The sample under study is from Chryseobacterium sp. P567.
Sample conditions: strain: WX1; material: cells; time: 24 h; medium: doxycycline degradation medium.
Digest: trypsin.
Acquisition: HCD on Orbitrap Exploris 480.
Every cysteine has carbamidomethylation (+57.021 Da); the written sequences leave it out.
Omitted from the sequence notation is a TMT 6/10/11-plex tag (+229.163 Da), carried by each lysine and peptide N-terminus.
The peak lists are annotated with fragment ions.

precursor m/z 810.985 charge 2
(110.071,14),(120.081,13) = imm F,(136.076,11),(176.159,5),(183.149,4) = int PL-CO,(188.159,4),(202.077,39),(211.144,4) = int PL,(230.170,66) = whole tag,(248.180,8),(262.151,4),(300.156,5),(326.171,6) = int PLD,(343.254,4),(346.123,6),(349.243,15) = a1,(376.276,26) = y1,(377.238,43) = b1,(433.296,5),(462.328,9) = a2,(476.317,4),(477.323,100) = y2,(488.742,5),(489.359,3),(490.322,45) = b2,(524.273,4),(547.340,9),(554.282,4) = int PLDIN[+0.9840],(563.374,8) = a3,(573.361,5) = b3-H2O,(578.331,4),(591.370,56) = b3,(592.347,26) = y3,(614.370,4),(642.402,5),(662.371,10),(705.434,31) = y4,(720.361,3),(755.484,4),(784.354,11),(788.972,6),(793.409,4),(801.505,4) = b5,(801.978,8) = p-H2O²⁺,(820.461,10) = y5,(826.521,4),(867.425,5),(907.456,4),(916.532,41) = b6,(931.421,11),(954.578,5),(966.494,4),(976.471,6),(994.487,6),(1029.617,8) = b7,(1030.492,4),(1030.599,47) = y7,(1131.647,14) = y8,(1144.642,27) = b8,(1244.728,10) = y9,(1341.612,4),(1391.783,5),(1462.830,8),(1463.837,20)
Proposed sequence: FLTPLDIN[+0.9840]TK (99%)
Elemental formula: C70[13C]8H127N13[15N]2O21 | Theoretical neutral mass: 1619.9540 Da | Intensity explained: 70% | Protein match: Small ribosomal subunit protein bS18 (rpsR, A0A1Z3W0Y0) | Location: 20-29 | Measured neutral mass: 1619.955 Da